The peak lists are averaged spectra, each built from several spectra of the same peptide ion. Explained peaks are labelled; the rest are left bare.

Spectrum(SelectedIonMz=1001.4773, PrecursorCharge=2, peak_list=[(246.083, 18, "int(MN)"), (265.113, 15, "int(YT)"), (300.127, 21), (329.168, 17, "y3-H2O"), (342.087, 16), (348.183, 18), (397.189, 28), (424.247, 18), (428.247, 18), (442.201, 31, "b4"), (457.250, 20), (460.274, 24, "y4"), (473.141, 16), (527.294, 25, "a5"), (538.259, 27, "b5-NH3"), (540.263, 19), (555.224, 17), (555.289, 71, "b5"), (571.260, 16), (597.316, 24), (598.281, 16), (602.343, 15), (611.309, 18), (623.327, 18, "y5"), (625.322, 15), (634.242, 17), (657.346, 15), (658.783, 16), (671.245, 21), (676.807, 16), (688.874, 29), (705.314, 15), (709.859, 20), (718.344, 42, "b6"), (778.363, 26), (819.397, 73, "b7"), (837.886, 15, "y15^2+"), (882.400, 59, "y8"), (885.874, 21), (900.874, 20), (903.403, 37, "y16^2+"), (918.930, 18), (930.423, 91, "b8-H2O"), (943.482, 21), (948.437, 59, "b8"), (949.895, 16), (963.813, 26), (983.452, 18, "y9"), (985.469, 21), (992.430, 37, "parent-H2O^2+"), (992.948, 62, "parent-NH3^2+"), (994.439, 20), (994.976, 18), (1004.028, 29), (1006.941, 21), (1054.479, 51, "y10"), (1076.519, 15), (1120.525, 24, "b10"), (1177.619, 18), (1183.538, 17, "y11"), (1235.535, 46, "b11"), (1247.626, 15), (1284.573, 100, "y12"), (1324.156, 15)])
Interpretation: PVMNLYTEATDGSYIEAK
ID confidence: firm
Mods: none | Share of listed intensity explained: 56% | Cleavages seen: 12 of 17

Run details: The sample was prepared from Zea mays. The fragmentation method was CID.